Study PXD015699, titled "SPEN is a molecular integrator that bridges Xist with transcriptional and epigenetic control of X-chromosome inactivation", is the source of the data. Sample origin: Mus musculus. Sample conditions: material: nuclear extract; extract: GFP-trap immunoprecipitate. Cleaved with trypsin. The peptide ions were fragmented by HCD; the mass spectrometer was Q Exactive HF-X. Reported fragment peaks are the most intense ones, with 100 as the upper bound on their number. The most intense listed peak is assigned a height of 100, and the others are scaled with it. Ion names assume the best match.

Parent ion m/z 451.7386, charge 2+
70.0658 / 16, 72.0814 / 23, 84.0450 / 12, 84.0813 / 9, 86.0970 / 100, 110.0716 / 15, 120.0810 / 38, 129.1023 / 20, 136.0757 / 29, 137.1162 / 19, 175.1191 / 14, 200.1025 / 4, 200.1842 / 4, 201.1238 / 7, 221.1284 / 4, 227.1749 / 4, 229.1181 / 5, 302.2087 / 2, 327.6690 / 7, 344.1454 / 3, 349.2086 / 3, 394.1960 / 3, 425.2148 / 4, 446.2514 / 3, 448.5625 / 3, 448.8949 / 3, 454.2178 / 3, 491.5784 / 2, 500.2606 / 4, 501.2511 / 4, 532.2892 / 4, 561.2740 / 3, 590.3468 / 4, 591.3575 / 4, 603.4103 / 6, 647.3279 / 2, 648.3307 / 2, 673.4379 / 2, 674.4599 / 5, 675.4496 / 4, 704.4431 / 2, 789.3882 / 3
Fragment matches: 446.2514 y3, 561.2740 y4, 789.3882 y6, 229.1181 b2, 137.1162 y1-H2O, 201.1238 a2, 344.1454 int(DID), 84.0450 imm. Q-NH3, 86.0970 imm. L/I, 136.0757 imm. Y
Rank 1: IDIDYQK[+8.0142]
Assignment confidence: 55%